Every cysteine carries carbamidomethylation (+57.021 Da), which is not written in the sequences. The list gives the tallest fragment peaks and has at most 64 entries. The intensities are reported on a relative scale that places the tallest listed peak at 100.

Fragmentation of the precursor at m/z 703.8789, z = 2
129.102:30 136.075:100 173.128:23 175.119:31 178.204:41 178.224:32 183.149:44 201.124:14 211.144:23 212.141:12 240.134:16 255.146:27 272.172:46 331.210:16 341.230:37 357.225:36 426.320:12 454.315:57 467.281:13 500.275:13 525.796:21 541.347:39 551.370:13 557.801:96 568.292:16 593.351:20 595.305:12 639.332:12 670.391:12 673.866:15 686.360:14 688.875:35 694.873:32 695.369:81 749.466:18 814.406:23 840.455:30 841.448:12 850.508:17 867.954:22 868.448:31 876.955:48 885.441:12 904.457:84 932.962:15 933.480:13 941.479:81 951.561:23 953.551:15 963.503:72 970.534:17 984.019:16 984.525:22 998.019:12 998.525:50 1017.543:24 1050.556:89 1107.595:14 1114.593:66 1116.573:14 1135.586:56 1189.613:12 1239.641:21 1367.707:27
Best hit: SLRSPSGEALHPR, probability 0.99
Theoretical neutral mass: 1405.7426 Da
Precursor neutral mass: 1405.743 Da
Termini: one end was not made by the enzyme
Fragment ions:
175.12 → y1
272.17 → y2
593.35 → y5
963.50 → y9
201.12 → b2
357.23 → b3
814.41 → b8
885.44 → b9
998.53 → b10
1135.59 → b11
568.29 → b11 2+
255.15 → y2-NH3
1189.61 → y11-NH3
595.31 → y11-NH3 2+
173.13 → a2
970.53 → a10
1107.60 → a11
694.87 → p-H2O 2+
695.37 → p-NH3 2+

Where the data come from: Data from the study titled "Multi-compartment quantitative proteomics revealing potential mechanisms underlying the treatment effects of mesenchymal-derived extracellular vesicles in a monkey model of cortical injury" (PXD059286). The sample material stems from Macaca mulatta. The sample: material: depleted plasma; health: cortical injury of primary motor cortex; time: 14 days after injury (before second infusion). Digested with trypsin. The spectra come from Orbitrap Fusion Lumos, and fragmentation was by HCD.